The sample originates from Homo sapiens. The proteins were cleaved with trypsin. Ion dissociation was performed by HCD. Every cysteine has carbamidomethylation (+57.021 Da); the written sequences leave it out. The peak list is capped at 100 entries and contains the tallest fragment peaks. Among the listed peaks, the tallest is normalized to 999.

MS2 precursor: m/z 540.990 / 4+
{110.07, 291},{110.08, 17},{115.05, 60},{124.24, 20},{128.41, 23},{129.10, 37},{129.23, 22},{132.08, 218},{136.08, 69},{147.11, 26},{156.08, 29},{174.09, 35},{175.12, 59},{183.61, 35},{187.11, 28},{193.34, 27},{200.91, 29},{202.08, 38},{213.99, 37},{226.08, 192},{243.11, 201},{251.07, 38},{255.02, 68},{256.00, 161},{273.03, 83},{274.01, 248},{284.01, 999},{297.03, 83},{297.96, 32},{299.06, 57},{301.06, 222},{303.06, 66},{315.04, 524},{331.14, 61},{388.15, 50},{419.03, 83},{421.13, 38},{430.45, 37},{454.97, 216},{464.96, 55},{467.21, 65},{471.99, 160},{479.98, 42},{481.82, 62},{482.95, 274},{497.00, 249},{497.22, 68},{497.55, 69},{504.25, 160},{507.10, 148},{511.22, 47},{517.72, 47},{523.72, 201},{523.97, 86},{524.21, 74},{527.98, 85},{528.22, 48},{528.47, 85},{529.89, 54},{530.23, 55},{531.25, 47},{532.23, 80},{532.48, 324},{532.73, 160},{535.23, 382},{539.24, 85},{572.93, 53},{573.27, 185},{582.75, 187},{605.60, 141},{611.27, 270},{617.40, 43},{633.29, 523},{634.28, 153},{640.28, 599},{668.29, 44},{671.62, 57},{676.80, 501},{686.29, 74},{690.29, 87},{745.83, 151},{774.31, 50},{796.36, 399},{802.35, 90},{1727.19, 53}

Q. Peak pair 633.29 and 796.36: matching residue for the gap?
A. Spacing 163.07 -> tyrosine (Y), residue mass 163.06.

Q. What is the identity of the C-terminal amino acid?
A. R, that is, arginine.

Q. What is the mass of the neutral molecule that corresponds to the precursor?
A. The calculation (m/z − 1.00728) × 4 returns 2159.931 Da.

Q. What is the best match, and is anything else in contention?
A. NQSDINHSTSGSHYENSQR (confidence 0.90)

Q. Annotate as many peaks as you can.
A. 110.07 immonium H; 136.08 immonium Y; 175.12 y1; 226.08 b2-NH3; 243.11 b2; 467.21 y7 2+; 497.22 y13 3+; 504.25 y4; 535.23 y14 3+; 539.24 y9 2+; 572.93 y15 3+; 582.75 y10 2+; 611.27 y16 3+; 633.29 y5; 640.28 y17 3+; 668.29 y12-NH3 2+; 676.80 y12 2+; 796.36 y6; 802.35 y14 2+